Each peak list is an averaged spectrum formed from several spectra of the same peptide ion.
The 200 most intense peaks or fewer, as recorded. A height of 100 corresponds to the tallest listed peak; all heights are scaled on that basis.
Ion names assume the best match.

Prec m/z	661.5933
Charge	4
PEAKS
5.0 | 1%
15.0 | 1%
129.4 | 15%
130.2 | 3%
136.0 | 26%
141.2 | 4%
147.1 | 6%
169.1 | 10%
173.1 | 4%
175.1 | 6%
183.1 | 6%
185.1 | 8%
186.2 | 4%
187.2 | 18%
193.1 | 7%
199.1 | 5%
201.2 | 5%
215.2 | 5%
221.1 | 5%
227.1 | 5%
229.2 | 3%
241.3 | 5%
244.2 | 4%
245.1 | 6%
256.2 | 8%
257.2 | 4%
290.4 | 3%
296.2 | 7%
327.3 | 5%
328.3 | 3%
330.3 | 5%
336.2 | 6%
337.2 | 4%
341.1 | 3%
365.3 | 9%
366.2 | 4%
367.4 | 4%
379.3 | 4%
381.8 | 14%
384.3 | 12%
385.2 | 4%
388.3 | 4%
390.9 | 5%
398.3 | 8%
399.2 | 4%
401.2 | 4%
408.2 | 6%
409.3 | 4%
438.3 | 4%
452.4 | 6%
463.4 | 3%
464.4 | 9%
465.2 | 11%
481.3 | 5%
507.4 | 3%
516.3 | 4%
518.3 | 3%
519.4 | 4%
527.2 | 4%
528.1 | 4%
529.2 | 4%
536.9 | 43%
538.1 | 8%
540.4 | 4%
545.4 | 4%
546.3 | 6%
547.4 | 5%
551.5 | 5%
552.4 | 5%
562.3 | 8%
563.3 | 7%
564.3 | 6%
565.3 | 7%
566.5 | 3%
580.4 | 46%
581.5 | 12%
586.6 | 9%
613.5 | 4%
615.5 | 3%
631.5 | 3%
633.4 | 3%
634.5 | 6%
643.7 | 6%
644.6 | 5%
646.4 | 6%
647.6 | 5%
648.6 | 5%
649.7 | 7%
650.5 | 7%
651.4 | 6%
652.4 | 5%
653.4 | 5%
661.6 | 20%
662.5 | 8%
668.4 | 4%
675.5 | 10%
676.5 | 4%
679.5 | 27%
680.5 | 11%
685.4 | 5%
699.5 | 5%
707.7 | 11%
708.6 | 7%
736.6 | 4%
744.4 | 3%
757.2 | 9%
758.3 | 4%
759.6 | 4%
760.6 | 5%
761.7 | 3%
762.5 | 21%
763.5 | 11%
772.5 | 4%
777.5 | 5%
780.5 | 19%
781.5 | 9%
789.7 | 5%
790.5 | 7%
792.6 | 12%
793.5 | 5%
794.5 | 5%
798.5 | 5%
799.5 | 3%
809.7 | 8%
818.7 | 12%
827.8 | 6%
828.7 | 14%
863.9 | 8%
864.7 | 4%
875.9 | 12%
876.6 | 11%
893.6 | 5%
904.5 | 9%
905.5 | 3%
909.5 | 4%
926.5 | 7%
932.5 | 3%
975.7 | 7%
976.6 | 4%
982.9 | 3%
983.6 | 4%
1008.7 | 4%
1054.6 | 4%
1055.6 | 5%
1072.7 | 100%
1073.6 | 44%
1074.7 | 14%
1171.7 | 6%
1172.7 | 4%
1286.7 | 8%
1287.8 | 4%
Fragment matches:
mz,ion
1072.7,y10
580.4,b6
1073.6,y10 iso1
536.9,y10^2+
679.5,b7 or b13^2+
762.5,b8-H2O
780.5,b8
875.9,y16^2+
581.5,b6 iso1
384.3,b4
818.7,y15^2+
675.5,y6
464.4,b5-NH3
586.6,y11^2+
781.5,b8 iso1
904.5,y8
1286.7,y12
809.7,y15-H2O^2+
296.2,b3-NH3
790.5,y7
147.1,y1
1171.7,y11
199.1,b2-NH3
893.6,b9
481.3,b5
1287.8,y12 iso1
388.3,y3
1054.6,y10-H2O
676.5,y6 iso1
1172.7,y11 iso1
772.5,y7-H2O
1008.7,b10
385.2,b4 iso1
905.5,y8 iso1
932.5,y17^2+
Putative peptide: KSPAPVVTIDGYEDVPANDESALKK
ID confidence: 99%
Modified residues: none
Elemental formula: C116H187N29O41
Calculated monoisotopic mass: 2642.3439 Da
Order taken from the database: K1-A4, V7-T8, G11-E13, P16-A17, E20-A22, L23-K24

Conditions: Sample source (organism): Zea mays. The peptide ions were fragmented by HCD. MS2 resolution: low (0.5 m/z tolerance).